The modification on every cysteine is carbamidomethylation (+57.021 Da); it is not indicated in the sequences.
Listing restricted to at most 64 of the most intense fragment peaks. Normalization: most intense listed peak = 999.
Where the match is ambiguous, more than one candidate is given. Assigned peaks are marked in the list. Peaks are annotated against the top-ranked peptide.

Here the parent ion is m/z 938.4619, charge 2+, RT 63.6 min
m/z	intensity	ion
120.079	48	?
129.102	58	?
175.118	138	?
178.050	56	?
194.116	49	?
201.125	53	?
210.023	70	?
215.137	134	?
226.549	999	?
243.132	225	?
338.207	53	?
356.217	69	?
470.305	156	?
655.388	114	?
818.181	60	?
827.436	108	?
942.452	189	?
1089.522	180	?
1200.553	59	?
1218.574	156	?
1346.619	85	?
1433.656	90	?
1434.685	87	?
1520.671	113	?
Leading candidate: unknown
Observed mass: 1874.909 Da

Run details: Proteins recovered from the wall material of a royal tomb were analysed by metaproteomics, without prior assumptions, to identify proteins and their taxonomic origins and so reconstruct the materials used in consecration rituals. One wall sample was prepared with short or long SDS-PAGE migration, with or without cysteine-modifying reagents. Peptides were produced with trypsin as the protease. The spectra were recorded on Orbitrap Exploris 480.